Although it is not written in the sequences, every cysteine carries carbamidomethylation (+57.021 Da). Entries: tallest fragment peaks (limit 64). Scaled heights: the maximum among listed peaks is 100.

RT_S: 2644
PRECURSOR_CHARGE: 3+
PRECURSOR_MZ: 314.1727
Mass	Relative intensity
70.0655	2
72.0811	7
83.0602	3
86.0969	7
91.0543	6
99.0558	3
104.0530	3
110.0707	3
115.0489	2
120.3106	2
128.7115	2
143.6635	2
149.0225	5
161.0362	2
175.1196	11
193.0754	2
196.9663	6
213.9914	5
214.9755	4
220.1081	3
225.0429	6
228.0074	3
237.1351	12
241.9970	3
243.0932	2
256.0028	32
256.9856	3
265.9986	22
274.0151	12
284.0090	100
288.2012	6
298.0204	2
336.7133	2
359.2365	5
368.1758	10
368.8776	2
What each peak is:
175.1196	y1+ +R
288.2012	y2+ +I
359.2365	y3+ +A
237.1351	b2+ +VH
368.1758	b3+ +M
72.0811	immonium V
86.0969	immonium L/I
104.0530	immonium M
110.0707	immonium H
Candidate sequences:
1. VHMVDAIR, probability 98%
Mods: none; Error: +0.3 ppm; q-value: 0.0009; Organism: Streptococcus pneumoniae; Residues whose order the peaks leave open: V1-H2, V4-D5

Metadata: The study's record names Streptococcus pneumoniae TIGR4 and Streptococcus pneumoniae D39. Conditions of this sample: strain: D39; genotype: wild type; material: cell lysate; extract: size-exclusion fractions 4-5, >10 kDa, SDS-PAGE band. Proteolytic enzyme: trypsin. The mass spectrometer was Q Exactive HF.